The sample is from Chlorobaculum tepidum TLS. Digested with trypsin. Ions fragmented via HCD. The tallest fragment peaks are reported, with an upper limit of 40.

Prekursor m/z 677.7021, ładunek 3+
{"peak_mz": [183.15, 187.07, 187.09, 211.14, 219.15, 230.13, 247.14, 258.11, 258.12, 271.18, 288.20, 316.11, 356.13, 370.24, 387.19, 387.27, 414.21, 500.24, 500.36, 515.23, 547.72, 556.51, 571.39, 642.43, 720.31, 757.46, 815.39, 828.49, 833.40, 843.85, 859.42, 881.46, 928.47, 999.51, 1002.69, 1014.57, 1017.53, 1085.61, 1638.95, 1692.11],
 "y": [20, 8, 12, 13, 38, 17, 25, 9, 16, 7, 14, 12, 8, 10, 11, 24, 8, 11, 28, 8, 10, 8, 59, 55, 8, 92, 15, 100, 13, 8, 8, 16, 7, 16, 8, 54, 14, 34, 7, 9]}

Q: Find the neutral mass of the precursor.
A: Subtract 1.00728 from the m/z and multiply the result by 3: 2030.084 Da.

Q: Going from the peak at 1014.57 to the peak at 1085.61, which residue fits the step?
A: Difference 71.04, in line with alanine (A) (residue mass 71.04).

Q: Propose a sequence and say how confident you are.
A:
#1 VFTGIDEALAWADAAIVLR | 0.99

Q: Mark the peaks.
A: 288.20 (y2), 387.27 (y3), 500.36 (y4), 571.39 (y5), 642.43 (y6), 757.46 (y7), 828.49 (y8), 1014.57 (y9), 1085.61 (y10), 247.14 (b2), 833.40 (b8), 1017.53 (b10), 271.18 (y2-NH3), 370.24 (y3-NH3), 815.39 (b8-H2O), 928.47 (b9-H2O), 999.51 (b10-H2O), 219.15 (a2), 187.07 (int. AD), 230.13 (int. AW-CO), 258.11 (int. ADA), 258.12 (int. AW), 316.11 (int. DEA), 387.19 (int. TGID)

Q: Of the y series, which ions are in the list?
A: y2, y3, y4, y5, y6, y7, y8, y9 and y10.

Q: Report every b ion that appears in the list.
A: b2, b8 and b10.

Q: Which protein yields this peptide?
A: Aspartate carbamoyltransferase catalytic subunit (pyrB, Q8KBI7), residues 202 to 220.

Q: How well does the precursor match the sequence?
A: The mass error is +0.4 ppm, as the calculated m/z is 677.7018.